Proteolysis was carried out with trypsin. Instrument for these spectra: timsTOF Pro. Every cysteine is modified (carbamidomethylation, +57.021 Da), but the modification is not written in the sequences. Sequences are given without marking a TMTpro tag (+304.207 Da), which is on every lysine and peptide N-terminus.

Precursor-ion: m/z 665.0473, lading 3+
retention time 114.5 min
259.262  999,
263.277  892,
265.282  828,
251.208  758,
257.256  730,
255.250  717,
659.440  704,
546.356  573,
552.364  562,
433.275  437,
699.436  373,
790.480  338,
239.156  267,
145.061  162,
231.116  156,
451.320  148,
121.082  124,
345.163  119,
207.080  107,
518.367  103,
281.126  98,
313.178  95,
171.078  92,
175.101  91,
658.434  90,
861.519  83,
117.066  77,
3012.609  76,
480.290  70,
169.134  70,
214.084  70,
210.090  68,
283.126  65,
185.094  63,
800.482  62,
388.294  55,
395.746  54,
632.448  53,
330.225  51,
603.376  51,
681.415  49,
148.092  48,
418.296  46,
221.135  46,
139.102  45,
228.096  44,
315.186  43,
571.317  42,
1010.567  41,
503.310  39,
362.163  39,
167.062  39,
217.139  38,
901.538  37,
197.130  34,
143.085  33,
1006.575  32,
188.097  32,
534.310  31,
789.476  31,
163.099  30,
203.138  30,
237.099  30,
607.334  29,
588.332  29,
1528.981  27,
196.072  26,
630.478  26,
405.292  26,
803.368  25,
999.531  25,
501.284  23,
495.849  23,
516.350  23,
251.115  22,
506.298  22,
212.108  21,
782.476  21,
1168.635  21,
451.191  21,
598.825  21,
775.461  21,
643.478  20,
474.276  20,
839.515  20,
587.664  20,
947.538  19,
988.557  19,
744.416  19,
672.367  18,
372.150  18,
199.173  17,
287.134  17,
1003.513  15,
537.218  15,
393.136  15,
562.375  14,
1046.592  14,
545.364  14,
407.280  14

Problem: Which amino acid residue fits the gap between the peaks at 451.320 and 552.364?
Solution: Between the peaks lies a gap of 101.044, matching threonine (T), for which the residue mass is 101.048.

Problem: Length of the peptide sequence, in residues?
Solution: Residues: 13.

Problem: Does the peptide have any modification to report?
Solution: None.

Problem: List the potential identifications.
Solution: QILMASGSTTFTK (confident)

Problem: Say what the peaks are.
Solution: 451.320 y1; 552.364 y2; 699.436 y3; 800.482 y4; 901.538 y5; 988.557 y6; 433.275 b1; 546.356 b2; 659.440 b3; 790.480 b4; 861.519 b5; 782.476 y4-H2O; 518.367 a2

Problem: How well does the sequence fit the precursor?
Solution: Error -0.5 ppm vs. calculated m/z 665.0476.

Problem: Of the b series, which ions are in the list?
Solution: b1, b2, b3, b4 and b5.

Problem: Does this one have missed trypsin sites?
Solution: There are none.

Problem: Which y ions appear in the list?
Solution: y1, y2, y3, y4, y5 and y6.